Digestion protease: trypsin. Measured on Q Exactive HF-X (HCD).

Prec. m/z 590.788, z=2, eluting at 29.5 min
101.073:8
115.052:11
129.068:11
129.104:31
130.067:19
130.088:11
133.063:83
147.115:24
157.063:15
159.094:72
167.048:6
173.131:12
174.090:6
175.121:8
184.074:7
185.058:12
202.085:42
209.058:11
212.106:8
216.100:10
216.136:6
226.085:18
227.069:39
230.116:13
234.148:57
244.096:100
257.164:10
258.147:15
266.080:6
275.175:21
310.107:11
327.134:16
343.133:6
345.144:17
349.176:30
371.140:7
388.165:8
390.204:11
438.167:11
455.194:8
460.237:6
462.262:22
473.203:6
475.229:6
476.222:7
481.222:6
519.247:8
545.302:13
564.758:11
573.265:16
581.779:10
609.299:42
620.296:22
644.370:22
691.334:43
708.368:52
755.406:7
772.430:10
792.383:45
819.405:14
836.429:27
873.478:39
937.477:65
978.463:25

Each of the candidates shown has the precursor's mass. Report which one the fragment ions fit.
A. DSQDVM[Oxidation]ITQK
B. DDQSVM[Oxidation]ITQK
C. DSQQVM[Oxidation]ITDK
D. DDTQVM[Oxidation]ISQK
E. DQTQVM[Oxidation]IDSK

Answer E: DQTQVM[Oxidation]IDSK. Matched b and y ions per candidate: 2 for A, 2 for B, 1 for C, 2 for D and 11 for E.

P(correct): 99%
Annotated peaks:
y1: 147.12
y2: 234.15
y3: 349.18
y4: 462.26
y5: 609.30
y6: 708.37
y7: 836.43
y8: 937.48
b2: 244.10
b3: 345.14
b4: 473.20
y1-H2O: 129.10
y1-NH3: 130.09
y2-H2O: 216.14
y5-CH4SO: 545.30
y6-CH4SO: 644.37
y7-CH4SO: 772.43
y7-NH3: 819.41
y8-CH4SO: 873.48
y8-H2O++: 460.24
b2-H2O: 226.09
b2-NH3: 227.07
b3-H2O: 327.13
b4-H2O: 455.19
a2: 216.10
prec-H2O++: 581.78
internal QT-H2O: 212.11
internal QT: 230.12
internal VM[Oxidation]ID: 475.23
internal TQVM[Oxidation]: 476.22
Imm-Q: 101.07